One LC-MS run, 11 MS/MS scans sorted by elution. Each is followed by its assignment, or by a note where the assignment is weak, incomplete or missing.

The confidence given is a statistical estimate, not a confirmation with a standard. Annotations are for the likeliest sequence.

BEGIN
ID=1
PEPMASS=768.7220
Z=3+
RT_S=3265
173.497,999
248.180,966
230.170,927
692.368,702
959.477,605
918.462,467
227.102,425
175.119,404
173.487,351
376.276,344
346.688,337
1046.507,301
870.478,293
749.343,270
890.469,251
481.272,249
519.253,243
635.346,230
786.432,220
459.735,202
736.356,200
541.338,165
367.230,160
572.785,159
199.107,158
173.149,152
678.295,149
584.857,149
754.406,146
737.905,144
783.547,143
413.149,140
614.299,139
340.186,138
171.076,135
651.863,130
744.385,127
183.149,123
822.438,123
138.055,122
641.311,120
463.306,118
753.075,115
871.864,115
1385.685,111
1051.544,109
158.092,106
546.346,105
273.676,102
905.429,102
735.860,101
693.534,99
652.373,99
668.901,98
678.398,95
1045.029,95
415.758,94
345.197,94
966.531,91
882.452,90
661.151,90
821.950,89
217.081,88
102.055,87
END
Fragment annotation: 175.12 (y(1) +R) | 519.25 (y(5)) | 749.34 (y(7) +TE) | 959.48 (y(9) +PI) | 1046.51 (y(10) +S) | 1385.69 (y(13) +PEL) | 367.23 (b(1) +[TMT6plex]-H) | 481.27 (b(3) +GG) | 635.35 (b(5) +PG) | 692.37 (b(6) +G) | 346.69 (b(6)²⁺) | 918.46 (b(8) +PE) | 459.74 (b(8)²⁺) | 572.79 (b(10)²⁺ +PE) | 158.09 (y(1)-NH3) | 890.47 (a(8)) | 340.19 (PEL internal) | 102.06 (imm(E)) | 230.17 (whole tag)
Peptide call: [TMT6plex]-HGGPGGPEPELSPITEGSEAR as its M+1 isotope - near certain, 99%
Backbone bonds with an ion: 11 of 20
Order not shown by the fragments: P4-G5, P7-E8, P9-E10, P13-I14, T15-E16, G17-A20

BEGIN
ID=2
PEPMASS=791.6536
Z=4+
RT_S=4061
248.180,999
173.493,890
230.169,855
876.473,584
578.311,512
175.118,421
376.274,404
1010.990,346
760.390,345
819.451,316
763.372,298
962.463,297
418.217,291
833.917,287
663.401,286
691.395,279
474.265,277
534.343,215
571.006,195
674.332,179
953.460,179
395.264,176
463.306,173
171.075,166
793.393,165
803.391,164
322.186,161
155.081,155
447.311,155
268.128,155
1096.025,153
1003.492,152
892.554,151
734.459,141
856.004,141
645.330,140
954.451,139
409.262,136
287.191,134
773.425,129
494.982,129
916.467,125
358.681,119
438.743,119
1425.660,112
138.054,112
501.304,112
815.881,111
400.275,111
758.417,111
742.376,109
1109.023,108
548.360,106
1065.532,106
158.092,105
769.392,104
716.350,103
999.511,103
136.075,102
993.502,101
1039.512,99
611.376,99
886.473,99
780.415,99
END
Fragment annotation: 175.12 (y(1) +R) | 418.22 (y(3) +WG) | 474.27 (y(6)²⁺ +GK[TMT6plex]D) | 803.39 (y(13)²⁺) | 409.26 (b(3)²⁺ +[TMT6plex]-K[TMT6plex]TE) | 501.30 (b(5)²⁺ +PS) | 158.09 (y(1)-NH3) | 230.17 (whole tag)
Peptide call: [TMT6plex]-K[TMT6plex]TEPSAWGQDTGEANAN[Deamidated]GK[TMT6plex]DWGR - likely, 65%; else [TMT6plex]-K[TMT6plex]TEPSAWGQDTGEAN[Deamidated]ANGK[TMT6plex]DWGR - long shot, 5%

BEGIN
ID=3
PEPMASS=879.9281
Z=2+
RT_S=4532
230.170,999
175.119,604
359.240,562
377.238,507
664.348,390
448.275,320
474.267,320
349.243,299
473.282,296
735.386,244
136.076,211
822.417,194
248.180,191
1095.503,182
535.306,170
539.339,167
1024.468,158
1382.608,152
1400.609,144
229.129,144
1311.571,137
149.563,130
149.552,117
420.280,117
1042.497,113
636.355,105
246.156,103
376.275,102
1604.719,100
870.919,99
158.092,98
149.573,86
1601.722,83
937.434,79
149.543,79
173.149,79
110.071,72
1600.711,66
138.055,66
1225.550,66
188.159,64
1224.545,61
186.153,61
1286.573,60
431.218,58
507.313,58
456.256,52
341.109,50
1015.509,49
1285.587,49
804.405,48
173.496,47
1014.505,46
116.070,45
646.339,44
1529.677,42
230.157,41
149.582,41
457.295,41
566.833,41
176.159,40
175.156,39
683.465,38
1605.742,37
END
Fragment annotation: 175.12 (y(1) +R) | 246.16 (y(2) +A) | 359.24 (y(3) +I) | 474.27 (y(4) +N[Deamidated]) | 937.43 (y(8)) | 1024.47 (y(9) +S) | 1095.50 (y(10) +A) | 1224.55 (y(11) +E) | 1311.57 (y(12) +S) | 1382.61 (y(13) +A) | 377.24 (b(1) +[TMT6plex]-F) | 448.28 (b(2) +A) | 535.31 (b(3) +S) | 664.35 (b(4) +E) | 735.39 (b(5) +A) | 822.42 (b(6) +S) | 1042.50 (b(8) +GY) | 1285.59 (b(10) +QD) | 1400.61 (b(11) +N[Deamidated]) | 158.09 (y(1)-NH3) | 229.13 (y(2)-NH3) | 456.26 (y(4)-H2O) | 646.34 (b(4)-H2O) | 804.41 (b(6)-H2O) | 349.24 (a(1)) | 420.28 (a(2)) | 507.31 (a(3)) | 636.36 (a(4)) | 1014.51 (a(8)) | 870.92 (p-H2O²⁺) | 136.08 (imm(Y)) | 230.17 (whole tag) | 1015.51 (a(8) M+1) | 1225.55 (y(11) M+1)
Peptide call: [TMT6plex]-FASEASGYQDN[Deamidated]IAR - near certain, 98%
Backbone bonds with an ion: 11 of 13
Order not shown by the fragments: G7-Y8, Q9-D10

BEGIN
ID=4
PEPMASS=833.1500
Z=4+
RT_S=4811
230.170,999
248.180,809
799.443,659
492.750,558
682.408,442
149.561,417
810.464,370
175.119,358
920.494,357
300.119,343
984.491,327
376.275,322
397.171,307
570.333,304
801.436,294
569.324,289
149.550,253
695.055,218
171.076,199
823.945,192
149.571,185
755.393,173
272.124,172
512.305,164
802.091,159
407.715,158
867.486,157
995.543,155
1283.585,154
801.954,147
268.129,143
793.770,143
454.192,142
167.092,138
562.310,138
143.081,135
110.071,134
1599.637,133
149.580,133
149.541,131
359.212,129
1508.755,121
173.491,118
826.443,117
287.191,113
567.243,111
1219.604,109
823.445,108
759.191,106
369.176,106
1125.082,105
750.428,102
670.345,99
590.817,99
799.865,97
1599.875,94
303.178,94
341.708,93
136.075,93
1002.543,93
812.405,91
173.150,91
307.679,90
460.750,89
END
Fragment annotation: 175.12 (y(1) +R) | 303.18 (y(3) +GA) | 570.33 (y(6) +GPI) | 407.72 (y(8)²⁺ +P[Oxidation]M) | 984.49 (y(10) +P[Oxidation]G) | 492.75 (y(10)²⁺) | 287.19 (b(1) +[TMT6plex]-G) | 512.31 (b(3) +PQ) | 569.32 (b(4) +G) | 682.41 (b(5) +L) | 810.46 (b(6) +Q) | 867.49 (b(7) +G) | 995.54 (b(8) +Q) | 268.13 (GPP[Oxidation] internal) | 300.12 (P[Oxidation]GE internal) | 397.17 (PP[Oxidation]GE internal) | 567.24 (PP[Oxidation]GEP[Oxidation]G internal) | 230.17 (whole tag)
Peptide call: [TMT6plex]-GPQGLQGQQGGAGPMGPP[Oxidation]GEP[Oxidation]GEP[Oxidation]GP[Oxidation]MGPIGAR - long shot, 20%; else [TMT6plex]-GPQGLQGQQGGAGP[Oxidation]MGPPGEP[Oxidation]GEP[Oxidation]GPM[Oxidation]GPIGAR - long shot, 10%; else [TMT6plex]-GPQGLQGQQGGAGPM[Oxidation]GPPGEP[Oxidation]GEP[Oxidation]GP[Oxidation]MGPIGAR - long shot, 5%

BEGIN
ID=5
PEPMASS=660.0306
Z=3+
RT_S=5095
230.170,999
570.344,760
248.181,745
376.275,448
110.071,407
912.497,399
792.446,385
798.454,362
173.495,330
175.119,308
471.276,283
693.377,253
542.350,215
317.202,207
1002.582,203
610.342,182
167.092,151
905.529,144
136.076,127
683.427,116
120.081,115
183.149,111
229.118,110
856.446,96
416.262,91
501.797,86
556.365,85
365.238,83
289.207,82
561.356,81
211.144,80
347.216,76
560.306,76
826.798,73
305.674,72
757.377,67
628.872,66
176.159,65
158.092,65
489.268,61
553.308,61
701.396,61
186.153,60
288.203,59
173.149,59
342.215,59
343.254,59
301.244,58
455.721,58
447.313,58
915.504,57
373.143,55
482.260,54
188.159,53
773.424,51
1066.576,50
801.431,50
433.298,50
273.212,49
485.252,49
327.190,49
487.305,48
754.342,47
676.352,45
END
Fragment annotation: 175.12 (y(1) +R) | 288.20 (y(2) +L) | 416.26 (y(3) +Q) | 610.34 (y(4) +H[Carbamidomethyl]) | 305.67 (y(4)²⁺) | 757.38 (y(5) +M[Oxidation]) | 856.45 (y(6) +V) | 1066.58 (y(8) +PL) | 317.20 (b(1) +[TMT6plex]-S) | 471.28 (b(3) +PG) | 570.34 (b(4) +V) | 683.43 (b(5) +I) | 798.45 (b(6) +D) | 912.50 (b(7) +N) | 158.09 (y(1)-NH3) | 693.38 (y(5)-CH4SO) | 792.45 (y(6)-CH4SO) | 905.53 (y(7)-CH4SO) | 1002.58 (y(8)-CH4SO) | 289.21 (a(1)) | 542.35 (a(4)) | 482.26 (PGVID internal) | 110.07 (imm(H)) | 230.17 (whole tag)
Peptide call: [TMT6plex]-SPGVIDNPLVM[Oxidation]H[Carbamidomethyl]QLR - very likely, 90%
Backbone bonds with an ion: 12 of 14
Order not shown by the fragments: P2-G3, P8-L9

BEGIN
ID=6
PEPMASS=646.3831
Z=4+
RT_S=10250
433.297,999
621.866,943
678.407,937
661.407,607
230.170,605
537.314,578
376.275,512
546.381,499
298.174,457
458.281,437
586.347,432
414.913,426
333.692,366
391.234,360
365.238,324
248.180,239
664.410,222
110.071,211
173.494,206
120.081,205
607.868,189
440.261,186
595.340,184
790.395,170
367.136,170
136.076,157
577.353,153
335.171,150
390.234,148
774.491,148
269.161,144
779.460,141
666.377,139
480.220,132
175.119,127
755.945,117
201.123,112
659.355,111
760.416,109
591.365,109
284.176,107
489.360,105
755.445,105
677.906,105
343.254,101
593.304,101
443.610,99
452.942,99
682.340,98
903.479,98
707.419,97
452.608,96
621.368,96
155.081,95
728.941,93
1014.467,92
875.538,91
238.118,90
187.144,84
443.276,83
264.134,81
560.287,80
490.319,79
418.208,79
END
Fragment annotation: 175.12 (y(1) +R) | 343.25 (b(1) +[TMT6plex]-L) | 458.28 (b(2) +D) | 595.34 (b(3) +H) | 298.17 (b(3)²⁺) | 666.38 (b(4) +A) | 333.69 (b(4)²⁺) | 779.46 (b(5) +L) | 390.23 (b(5)²⁺) | 110.07 (imm(H)) | 136.08 (imm(Y)) | 230.17 (whole tag)
Peptide call: [TMT6plex]-LDHALYALPGPTTLDLGK[TMT6plex]AR as its M+2 isotope - toss-up, 45%

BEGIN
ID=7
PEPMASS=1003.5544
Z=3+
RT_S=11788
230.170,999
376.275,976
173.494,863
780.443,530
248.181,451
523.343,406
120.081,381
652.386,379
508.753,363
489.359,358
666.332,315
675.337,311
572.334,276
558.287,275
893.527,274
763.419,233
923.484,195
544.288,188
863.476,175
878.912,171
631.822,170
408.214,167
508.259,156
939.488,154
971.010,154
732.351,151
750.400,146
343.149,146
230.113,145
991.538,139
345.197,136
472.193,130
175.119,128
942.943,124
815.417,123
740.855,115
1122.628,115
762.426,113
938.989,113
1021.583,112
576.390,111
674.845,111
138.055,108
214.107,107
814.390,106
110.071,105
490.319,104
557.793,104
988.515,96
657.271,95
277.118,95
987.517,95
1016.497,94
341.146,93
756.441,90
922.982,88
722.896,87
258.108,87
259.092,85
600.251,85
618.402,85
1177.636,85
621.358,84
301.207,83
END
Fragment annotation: 376.28 (y(1) +K[TMT6plex]) | 489.36 (y(2) +I) | 345.20 (b(1) +[TMT6plex]-D) | 922.98 (b(12)²⁺) | 120.08 (imm(F)) | 230.17 (whole tag) | 923.48 (b(12)²⁺ M+1)
Peptide call: [TMT6plex]-DIENQTVLK[TMT6plex]DDDAVFEIDIK[TMT6plex] as its M+1 isotope - long shot, 35%

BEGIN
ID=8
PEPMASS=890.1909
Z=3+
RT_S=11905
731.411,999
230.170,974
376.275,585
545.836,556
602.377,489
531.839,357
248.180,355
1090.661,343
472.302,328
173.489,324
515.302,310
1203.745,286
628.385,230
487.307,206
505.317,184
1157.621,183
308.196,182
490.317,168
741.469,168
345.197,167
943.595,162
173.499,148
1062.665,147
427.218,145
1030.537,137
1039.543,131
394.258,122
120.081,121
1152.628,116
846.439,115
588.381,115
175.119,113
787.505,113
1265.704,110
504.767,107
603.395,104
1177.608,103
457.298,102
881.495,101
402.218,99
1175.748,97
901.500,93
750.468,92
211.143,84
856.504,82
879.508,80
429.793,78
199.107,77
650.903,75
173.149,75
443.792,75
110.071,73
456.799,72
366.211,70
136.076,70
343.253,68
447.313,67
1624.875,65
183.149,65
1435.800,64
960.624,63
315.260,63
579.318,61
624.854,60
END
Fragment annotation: 376.28 (y(1) +K[TMT6plex]) | 505.32 (y(2) +E) | 731.41 (y(4) +PE) | 366.21 (y(4)²⁺) | 846.44 (y(5) +D) | 1157.62 (y(8) +PTL) | 579.32 (y(8)²⁺) | 787.51 (b(3) +[TMT6plex]-K[TMT6plex]AE) | 394.26 (b(3)²⁺) | 443.79 (b(4)²⁺ +V) | 943.60 (b(5) +G) | 472.30 (b(5)²⁺) | 1090.66 (b(6) +F) | 545.84 (b(6)²⁺) | 1203.75 (b(7) +L) | 602.38 (b(7)²⁺) | 650.90 (b(8)²⁺ +P) | 487.31 (y(2)-H2O) | 1062.67 (a(6)) | 1175.75 (a(7)) | 183.15 (LP-CO internal) | 199.11 (PT internal) | 211.14 (LP internal) | 308.20 (LPP internal) | 427.22 (PTLD internal) | 120.08 (imm(F)) | 230.17 (whole tag)
Peptide call: [TMT6plex]-K[TMT6plex]AEVGFLPPLPTLDPEEK[TMT6plex] as its M+1 isotope - near certain, 99%
Backbone bonds with an ion: 11 of 17
Order not shown by the fragments: K1-E3, P9-L10, P11-L13, P15-E16

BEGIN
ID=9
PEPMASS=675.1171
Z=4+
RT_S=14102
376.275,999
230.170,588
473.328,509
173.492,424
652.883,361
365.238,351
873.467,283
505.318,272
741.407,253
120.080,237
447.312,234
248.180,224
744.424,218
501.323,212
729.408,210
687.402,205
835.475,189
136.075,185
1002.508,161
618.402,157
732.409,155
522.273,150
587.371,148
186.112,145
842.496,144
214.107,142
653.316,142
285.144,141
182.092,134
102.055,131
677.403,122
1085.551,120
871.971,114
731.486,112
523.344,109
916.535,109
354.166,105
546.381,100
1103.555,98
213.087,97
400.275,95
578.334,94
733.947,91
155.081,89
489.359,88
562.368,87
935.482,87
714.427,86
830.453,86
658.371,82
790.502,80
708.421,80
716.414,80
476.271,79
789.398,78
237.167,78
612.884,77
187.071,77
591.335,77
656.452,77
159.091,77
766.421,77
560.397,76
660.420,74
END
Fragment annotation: 376.28 (y(1) +K[TMT6plex]) | 578.33 (y(3) +SD) | 732.41 (y(5) +GP) | 658.37 (b(6)) | 729.41 (b(7) +A) | 842.50 (b(8) +I) | 136.08 (imm(Y)) | 230.17 (whole tag)
Peptide call: [TMT6plex]-GSVAGGAIYLVYDQDLLGPSDK[TMT6plex] as its M+1 isotope - likely, 65%; else [TMT6plex]-GSVAGGAIYLVYDQ[Deamidated]DLLGPSDK[TMT6plex] - long shot, 10%

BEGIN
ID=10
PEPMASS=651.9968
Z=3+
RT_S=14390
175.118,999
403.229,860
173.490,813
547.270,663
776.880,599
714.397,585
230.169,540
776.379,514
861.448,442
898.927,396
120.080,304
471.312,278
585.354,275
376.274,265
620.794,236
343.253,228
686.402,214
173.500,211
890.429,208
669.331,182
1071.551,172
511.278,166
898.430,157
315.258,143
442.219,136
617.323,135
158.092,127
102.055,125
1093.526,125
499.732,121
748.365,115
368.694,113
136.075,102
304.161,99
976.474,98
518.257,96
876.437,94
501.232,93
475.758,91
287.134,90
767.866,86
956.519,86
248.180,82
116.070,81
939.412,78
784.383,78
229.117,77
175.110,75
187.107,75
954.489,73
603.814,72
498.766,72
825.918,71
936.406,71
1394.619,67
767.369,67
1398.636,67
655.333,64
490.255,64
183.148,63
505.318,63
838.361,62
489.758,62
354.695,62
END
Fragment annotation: 175.12 (y(1) +R) | 304.16 (y(2) +E) | 403.23 (y(3) +V) | 518.26 (y(4) +D) | 617.32 (y(5) +V) | 748.37 (y(6) +M) | 861.45 (y(7) +L) | 499.73 (y(8)²⁺ +D[Cation:Na]) | 620.79 (y(10)²⁺ +IE) | 343.25 (b(1) +[TMT6plex]-L) | 471.31 (b(2) +Q) | 585.35 (b(3) +N) | 714.40 (b(4) +E) | 956.52 (b(6) +IE) | 1093.53 (b(7) +D[Cation:Na]) | 158.09 (y(1)-NH3) | 287.13 (y(2)-NH3) | 501.23 (y(4)-NH3) | 315.26 (a(1)) | 686.40 (a(4)) | 102.06 (imm(E)) | 230.17 (whole tag)
Peptide call: [TMT6plex]-LQNEIEDLMVDVER plus a sodium ion in place of a proton (+21.982 Da), site not determined - very likely, 90%

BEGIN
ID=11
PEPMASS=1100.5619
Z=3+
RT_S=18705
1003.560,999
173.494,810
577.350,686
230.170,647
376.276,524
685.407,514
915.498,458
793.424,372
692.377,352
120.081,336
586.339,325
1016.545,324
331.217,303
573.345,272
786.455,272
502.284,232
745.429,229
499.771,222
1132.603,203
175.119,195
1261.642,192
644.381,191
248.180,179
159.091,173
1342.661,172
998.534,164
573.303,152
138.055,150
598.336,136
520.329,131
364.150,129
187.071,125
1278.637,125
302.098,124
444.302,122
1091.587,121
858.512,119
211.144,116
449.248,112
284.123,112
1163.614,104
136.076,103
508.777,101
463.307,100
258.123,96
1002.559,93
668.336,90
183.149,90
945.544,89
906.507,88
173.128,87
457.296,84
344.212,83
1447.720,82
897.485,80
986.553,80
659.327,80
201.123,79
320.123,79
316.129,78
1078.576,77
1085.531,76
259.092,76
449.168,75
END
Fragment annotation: 376.28 (y(1) +K[TMT6plex]) | 897.49 (y(5)) | 449.25 (y(5)²⁺) | 998.53 (y(6) +T) | 499.77 (y(6)²⁺) | 573.30 (y(7)²⁺ +F) | 685.41 (b(4)) | 120.08 (imm(F)) | 159.09 (imm(W))
Peptide call: [TMT6plex]-GRELEELEWDDLTQLPFTTM[Oxidation]C[Carbamidomethyl]IK[TMT6plex] as its M+1 isotope - long shot, 15%; else [TMT6plex]-MYPALSHSPLGGLGSGSGSVAPGQGRAGAMGSR - long shot, 10%; else [TMT6plex]-GTSSHC[Carbamidomethyl]RPQENISSRWMVPTSVERLR - long shot, 5%

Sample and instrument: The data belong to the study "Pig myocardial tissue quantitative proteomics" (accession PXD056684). Material from Sus scrofa domesticus was analysed. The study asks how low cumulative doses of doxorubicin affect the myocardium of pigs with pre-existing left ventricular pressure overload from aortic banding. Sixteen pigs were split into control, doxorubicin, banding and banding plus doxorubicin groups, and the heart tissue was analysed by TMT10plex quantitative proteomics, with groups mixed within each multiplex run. The proteins underwent trypsin digestion. The fragmentation method was HCD, and the measurements were made on Orbitrap Fusion.